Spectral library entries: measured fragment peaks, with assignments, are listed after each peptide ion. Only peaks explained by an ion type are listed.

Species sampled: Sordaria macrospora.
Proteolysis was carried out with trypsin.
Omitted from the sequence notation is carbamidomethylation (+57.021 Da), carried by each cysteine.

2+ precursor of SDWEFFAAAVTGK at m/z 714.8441
120.081,7 (immonium F);
129.102,3 (y1-H2O);
147.113,6 (y1);
159.091,100 (immonium W);
175.071,3 (a2);
186.123,2 (y2-H2O);
201.123,1 (internal VT);
203.065,6 (b2);
204.134,10 (y2);
214.119,1 (internal AAA);
242.148,1 (internal AAV);
274.118,2 (internal DW-CO);
277.117,1 (internal EF);
287.171,2 (y3-H2O);
288.135,5 (internal WE-CO);
290.149,4 (internal FAA);
302.112,4 (internal DW);
305.181,33 (y3);
313.187,3 (internal AAAV);
316.128,19 (internal WE);
361.186,4 (internal FAAA);
366.181,1 (internal FFA);
371.134,7 (b3-H2O);
389.145,14 (b3);
404.248,13 (y4);
431.154,1 (internal DWE);
437.218,2 (internal FFAA);
463.199,2 (internal WEF);
475.286,15 (y5);
500.176,2 (b4-H2O);
518.189,14 (b4);
546.325,16 (y6);
617.360,27 (y7);
665.254,2 (b5);
764.430,35 (y8);
911.498,34 (y9);
1040.541,9 (y10)
Certainty: 0.99